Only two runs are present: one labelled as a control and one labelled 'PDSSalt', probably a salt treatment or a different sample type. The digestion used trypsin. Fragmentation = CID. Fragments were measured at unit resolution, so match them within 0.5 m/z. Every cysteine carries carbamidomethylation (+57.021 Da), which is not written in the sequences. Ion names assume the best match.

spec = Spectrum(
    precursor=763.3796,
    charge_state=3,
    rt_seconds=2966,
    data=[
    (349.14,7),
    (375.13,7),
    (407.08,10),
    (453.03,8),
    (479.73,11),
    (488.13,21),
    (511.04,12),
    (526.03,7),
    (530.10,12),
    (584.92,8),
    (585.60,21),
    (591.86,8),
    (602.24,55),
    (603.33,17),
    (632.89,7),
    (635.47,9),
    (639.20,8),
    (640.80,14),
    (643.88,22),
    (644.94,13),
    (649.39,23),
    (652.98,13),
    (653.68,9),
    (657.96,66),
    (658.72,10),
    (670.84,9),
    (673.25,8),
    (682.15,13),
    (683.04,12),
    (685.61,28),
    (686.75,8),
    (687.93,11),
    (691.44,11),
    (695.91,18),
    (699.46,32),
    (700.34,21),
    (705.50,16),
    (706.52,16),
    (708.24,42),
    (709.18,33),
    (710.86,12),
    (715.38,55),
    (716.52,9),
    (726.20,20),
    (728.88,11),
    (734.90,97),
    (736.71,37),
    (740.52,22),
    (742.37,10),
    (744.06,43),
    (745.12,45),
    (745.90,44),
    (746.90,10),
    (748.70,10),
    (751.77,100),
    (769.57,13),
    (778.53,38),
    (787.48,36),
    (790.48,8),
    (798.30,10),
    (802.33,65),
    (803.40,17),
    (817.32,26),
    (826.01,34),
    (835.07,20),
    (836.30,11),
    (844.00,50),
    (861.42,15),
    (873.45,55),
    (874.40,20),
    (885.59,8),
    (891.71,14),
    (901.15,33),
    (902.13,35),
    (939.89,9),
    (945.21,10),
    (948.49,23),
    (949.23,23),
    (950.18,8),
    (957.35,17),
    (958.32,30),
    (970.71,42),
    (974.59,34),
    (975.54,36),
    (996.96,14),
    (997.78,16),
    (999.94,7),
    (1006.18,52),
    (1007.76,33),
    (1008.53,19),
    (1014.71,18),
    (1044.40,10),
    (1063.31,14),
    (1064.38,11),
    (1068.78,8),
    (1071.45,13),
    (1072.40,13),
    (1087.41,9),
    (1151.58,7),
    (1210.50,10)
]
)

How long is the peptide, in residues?
It has 21 residues.

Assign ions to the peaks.
349.14: b3, 375.13: y3, 479.73: b9(2+), 488.13: y4, 602.24: y5, 603.33: y5 13C, 657.96: b12(2+), 699.46: b13-H2O(2+), 708.24: b13(2+), 715.38: y6, 716.52: y6 13C, 734.90: b14-H2O(2+), 744.06: b14(2+), 787.48: b15(2+), 802.33: y7, 803.40: y7 13C, 844.00: b16(2+), 873.45: y8, 874.40: y8 13C, 885.59: y16(2+), 901.15: b17(2+), 957.35: b18(2+) or y9-NH3, 958.32: b9, 970.71: y18(2+), 974.59: y9, 1006.18: y19(2+), 1014.71: b19(2+), 1071.45: b20(2+)

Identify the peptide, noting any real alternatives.
YNAGLSHTNQDLTASLNLNNK (99%)

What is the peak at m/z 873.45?
The annotation at m/z 873.45 is y8, which stands for the last 8 residues (ASLNLNNK), charge 1+.

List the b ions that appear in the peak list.
b3, b9, b12, b13, b14, b15, b16, b17, b19 and b20.

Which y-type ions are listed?
y3, y4, y5, y6, y7, y8, y9, y16, y18 and y19.

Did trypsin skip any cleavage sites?
None present.